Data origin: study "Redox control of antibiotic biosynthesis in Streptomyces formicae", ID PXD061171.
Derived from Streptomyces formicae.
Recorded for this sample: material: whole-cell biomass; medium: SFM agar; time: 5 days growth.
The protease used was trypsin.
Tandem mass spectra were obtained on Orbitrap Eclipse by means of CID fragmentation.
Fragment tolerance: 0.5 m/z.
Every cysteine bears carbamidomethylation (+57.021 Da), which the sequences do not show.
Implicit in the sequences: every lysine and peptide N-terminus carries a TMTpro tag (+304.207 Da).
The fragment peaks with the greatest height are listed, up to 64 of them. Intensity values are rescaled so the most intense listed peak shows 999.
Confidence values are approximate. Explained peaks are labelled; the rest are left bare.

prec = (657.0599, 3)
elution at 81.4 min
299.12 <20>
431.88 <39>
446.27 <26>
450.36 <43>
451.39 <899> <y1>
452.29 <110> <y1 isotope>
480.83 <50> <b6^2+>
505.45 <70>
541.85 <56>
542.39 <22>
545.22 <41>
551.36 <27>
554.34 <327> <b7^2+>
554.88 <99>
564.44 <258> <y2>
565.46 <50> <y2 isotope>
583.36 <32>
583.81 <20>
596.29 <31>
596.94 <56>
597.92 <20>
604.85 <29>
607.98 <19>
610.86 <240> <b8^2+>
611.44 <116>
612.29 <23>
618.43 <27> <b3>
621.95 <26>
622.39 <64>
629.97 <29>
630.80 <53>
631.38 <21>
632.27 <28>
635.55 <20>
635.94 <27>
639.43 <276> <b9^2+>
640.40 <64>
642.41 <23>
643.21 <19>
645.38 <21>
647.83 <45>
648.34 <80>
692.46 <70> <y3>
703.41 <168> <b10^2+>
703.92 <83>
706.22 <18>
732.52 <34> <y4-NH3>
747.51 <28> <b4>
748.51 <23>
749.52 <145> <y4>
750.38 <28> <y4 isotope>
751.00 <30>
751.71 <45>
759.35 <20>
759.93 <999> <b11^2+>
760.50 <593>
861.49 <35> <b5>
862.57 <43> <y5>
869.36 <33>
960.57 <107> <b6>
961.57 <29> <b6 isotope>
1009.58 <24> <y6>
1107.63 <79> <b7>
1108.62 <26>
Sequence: TVLENVM[+15.9949]LGQIK (prob. 99%)
PTMs: oxidation on M7
Molecular formula: C75[13C]14H155N17[15N]4O25S
Mass error: +0.2 ppm
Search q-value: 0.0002
Observed mass: 1968.158 Da
Order not shown by the fragments: T1-L3